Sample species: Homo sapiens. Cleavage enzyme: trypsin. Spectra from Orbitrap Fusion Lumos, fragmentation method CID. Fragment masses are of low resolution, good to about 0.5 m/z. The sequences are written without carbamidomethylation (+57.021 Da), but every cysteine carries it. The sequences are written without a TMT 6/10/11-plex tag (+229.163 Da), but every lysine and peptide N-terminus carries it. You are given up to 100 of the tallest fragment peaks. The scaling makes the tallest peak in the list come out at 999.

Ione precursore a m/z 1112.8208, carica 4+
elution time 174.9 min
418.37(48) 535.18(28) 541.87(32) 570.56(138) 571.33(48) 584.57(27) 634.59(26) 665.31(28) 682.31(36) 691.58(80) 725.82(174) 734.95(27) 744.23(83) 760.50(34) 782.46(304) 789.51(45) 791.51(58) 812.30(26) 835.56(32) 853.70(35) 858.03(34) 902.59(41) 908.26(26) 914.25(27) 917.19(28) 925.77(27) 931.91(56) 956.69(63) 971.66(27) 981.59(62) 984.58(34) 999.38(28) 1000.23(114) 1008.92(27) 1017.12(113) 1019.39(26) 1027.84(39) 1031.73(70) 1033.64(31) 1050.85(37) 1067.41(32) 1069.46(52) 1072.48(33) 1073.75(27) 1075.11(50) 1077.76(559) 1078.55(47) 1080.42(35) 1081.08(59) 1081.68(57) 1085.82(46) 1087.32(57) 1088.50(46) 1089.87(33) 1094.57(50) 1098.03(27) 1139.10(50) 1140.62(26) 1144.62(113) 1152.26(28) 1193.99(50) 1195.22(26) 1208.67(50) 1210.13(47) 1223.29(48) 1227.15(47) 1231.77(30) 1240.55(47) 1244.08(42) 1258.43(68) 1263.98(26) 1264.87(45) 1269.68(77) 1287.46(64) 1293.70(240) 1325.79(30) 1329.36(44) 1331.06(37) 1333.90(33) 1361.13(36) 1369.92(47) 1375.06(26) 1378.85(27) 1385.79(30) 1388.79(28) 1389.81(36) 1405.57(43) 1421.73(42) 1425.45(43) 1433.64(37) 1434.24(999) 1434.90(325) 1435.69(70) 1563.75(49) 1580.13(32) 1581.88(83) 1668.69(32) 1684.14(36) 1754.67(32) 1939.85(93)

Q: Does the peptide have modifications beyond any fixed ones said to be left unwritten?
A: None.

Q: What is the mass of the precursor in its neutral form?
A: The calculation (m/z − 1.00728) × 4 returns 4447.254 Da.

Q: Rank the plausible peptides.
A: SAHVQTQTGQNSIPALAQVAAIAETDESAESEGVIDSHK [99%]

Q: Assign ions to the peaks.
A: 984.58 y7 | 744.23 y12^2 | 1017.12 y17^2 | 1144.62 y20^2 | 1293.70 y23^2 | 1385.79 y25^2 | 1434.24 y26^2 | 570.56 b9^2 | 1581.88 b13 | 1081.08 b19^2 | 1152.26 b21^2 | 1208.67 b22^2 | 835.56 b6-H2O | 725.82 b12-H2O^2 | 782.46 b13-H2O^2